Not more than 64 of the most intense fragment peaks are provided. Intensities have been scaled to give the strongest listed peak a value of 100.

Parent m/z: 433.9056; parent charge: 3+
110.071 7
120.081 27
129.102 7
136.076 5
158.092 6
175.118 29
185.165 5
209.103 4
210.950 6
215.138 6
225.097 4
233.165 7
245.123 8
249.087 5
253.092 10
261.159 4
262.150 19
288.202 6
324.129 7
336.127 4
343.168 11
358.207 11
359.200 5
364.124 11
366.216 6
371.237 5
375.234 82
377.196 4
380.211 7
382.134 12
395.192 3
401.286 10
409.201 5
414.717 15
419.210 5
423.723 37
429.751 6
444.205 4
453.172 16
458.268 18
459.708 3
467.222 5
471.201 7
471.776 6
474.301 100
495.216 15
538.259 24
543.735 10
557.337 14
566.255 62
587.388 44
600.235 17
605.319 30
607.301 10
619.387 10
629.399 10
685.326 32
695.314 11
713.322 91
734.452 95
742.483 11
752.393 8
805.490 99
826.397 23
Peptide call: LEDHAFIVLSR
Chance of being right: 99%
Intensity explained: 74%
Bond coverage: 8 of 10
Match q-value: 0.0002
Source protein: Uncharacterized protein (PPAR00522_LOCUS17258, A0A7S0VE84)
Location: 57-67
Fragment ions:
110.071 7 Imm-H
120.081 27 Imm-F
129.102 7 unknown
136.076 5 unknown
158.092 6 y1-NH3
175.118 29 y1
185.165 5 unknown
209.103 4 HA internal
210.950 6 unknown
215.138 6 a2
225.097 4 DH-CO internal
233.165 7 FI-CO internal
245.123 8 y2-NH3
249.087 5 unknown
253.092 10 DH internal
261.159 4 FI internal
262.150 19 y2
288.202 6 unknown
324.129 7 DHA internal
336.127 4 unknown
343.168 11 unknown
358.207 11 y3-NH3
359.200 5 unknown
364.124 11 EDH-H2O internal
366.216 6 unknown
371.237 5 unknown
375.234 82 y3
377.196 4 unknown
380.211 7 unknown
382.134 12 EDH internal
395.192 3 unknown
401.286 10 unknown
409.201 5 unknown
414.717 15 unknown
419.210 5 unknown
423.723 37 unknown
429.751 6 unknown
444.205 4 unknown
453.172 16 EDHA internal
458.268 18 unknown
459.708 3 unknown
467.222 5 a4
471.201 7 unknown
471.776 6 y8++
474.301 100 y4
495.216 15 b4
538.259 24 a5
543.735 10 unknown
557.337 14 unknown
566.255 62 b5
587.388 44 y5
600.235 17 unknown
605.319 30 unknown
607.301 10 unknown
619.387 10 unknown
629.399 10 unknown
685.326 32 a6
695.314 11 b6-H2O
713.322 91 b6
734.452 95 y6
742.483 11 unknown
752.393 8 unknown
805.490 99 y7
826.397 23 b7

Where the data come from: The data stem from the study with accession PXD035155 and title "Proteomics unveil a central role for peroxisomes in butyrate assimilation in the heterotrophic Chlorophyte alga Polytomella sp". The sample was taken from Polytomella sp. SAG 198.80. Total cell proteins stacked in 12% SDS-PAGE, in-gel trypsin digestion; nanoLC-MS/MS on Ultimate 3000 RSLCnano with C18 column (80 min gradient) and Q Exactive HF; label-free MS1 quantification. Recorded for this sample: strain: SAG 198.80; material: cells; medium: HBP medium with butyrate (1 gC/L); time: exponential growth phase. Protein digestion was performed with trypsin. Analysis was carried out on Q Exactive HF.